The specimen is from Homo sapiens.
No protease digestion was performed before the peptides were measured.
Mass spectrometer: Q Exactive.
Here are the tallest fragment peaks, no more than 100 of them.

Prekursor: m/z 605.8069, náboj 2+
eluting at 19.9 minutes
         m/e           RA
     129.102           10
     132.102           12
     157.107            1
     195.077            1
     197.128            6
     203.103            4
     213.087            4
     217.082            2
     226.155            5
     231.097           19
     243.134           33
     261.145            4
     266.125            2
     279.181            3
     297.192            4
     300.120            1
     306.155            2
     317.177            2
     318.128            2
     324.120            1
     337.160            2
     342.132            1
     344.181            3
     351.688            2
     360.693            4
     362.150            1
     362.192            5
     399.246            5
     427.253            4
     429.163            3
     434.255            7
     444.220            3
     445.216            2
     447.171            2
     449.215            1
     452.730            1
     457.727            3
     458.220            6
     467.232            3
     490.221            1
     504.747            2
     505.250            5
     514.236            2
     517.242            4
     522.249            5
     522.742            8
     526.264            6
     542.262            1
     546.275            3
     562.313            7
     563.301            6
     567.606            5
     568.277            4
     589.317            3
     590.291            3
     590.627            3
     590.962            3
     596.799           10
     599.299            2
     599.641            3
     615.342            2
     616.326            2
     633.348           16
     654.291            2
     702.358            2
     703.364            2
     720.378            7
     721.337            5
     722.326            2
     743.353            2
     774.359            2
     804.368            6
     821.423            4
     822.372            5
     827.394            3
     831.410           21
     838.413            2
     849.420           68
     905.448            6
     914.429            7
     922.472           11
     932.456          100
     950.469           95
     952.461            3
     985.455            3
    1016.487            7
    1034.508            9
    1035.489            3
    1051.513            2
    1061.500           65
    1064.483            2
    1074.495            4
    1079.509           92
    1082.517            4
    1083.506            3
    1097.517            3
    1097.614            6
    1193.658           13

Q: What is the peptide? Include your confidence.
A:
* KPAHQASETEL (very strong)

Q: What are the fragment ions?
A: 132.10 -> y1, 261.15 -> y2, 362.19 -> y3, 914.43 -> y8, 985.46 -> y9, 1082.52 -> y10, 226.16 -> b2, 297.19 -> b3, 434.26 -> b4, 562.31 -> b5, 633.35 -> b6, 317.18 -> b6^2+, 720.38 -> b7, 360.69 -> b7^2+, 849.42 -> b8, 950.47 -> b9, 1079.51 -> b10, 243.13 -> y2-H2O, 344.18 -> y3-H2O, 279.18 -> b3-H2O, 615.34 -> b6-H2O, 616.33 -> b6-NH3, 351.69 -> b7-H2O^2+, 831.41 -> b8-H2O, 932.46 -> b9-H2O, 1061.50 -> b10-H2O, 821.42 -> a8, 922.47 -> a9, 1051.51 -> a10, 596.80 -> p-H2O^2+, 203.10 -> internal ET-CO, 213.09 -> internal ET-H2O, 217.08 -> internal SE, 231.10 -> internal ET, 266.13 -> internal HQ, 300.12 -> internal SET-H2O, 306.16 -> internal PAH, 318.13 -> internal SET, 337.16 -> internal AHQ, 447.17 -> internal SETE, 505.25 -> internal PAHQA